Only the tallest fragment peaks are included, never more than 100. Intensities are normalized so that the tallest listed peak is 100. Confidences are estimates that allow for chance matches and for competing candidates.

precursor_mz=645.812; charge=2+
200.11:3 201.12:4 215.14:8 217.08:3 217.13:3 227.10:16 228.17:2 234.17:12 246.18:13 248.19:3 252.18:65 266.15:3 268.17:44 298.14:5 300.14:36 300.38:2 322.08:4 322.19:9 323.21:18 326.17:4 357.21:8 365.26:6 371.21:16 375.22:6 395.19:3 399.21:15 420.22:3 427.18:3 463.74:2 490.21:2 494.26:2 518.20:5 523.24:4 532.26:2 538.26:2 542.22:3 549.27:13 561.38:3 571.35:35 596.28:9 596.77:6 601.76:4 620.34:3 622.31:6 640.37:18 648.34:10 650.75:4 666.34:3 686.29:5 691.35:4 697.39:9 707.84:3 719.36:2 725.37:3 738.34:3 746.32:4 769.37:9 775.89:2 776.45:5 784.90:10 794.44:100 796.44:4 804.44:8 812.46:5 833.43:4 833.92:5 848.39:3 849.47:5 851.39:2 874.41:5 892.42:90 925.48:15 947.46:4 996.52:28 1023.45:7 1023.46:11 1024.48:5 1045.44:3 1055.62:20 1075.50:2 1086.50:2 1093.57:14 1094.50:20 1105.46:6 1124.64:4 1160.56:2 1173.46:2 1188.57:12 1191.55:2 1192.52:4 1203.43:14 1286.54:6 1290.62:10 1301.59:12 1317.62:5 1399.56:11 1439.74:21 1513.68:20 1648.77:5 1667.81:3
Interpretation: VPAMPGS(+79.97)PVEVK
Confidence: secure, 99%
Other contenders: none found
Monoisotopic mass: 1289.6091 Da; Explained intensity: 53%; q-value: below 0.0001; From protein: Protein CBFA2T2 (CBFA2T2, O43439); Species: Homo sapiens; Measured neutral mass: 1289.609 Da; Residues whose order the peaks leave open: P5-G6, P8-V9, V11-K12
Peak assignments: [(228.17, "y2-H2O"), (246.18, "y2"), (268.17, "b3"), (300.14, "PAM internal"), (322.08, "PGS(+79.97) internal"), (326.17, "PVE internal"), (357.21, "y3-H2O"), (371.21, "a4"), (375.22, "y3"), (399.21, "b4"), (518.20, "PGS(+79.97)PV internal"), (571.35, "y5"), (596.28, "y11++"), (622.31, "b7-H3PO4"), (640.37, "y6-H3PO4"), (697.39, "y7-H3PO4"), (719.36, "b8-H3PO4"), (738.34, "y6"), (794.44, "y8-H3PO4"), (874.41, "y8-H2O"), (892.42, "y8"), (925.48, "y9-H3PO4"), (947.46, "b10-H3PO4"), (996.52, "y10-H3PO4"), (1023.46, "y9"), (1045.44, "b10"), (1093.57, "y11-H3PO4"), (1094.50, "y10"), (1191.55, "y11"), (1290.62, "precursor")]

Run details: Sampled organism(s): Homo sapiens. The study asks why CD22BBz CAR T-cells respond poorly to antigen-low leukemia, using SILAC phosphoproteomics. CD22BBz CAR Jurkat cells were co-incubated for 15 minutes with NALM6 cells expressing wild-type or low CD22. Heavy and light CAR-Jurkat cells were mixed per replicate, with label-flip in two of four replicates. The digestion used trypsin. What were the spectra measured on? Q Exactive HF-X. The software merged each recognised isotope cluster into one peak at charge 1.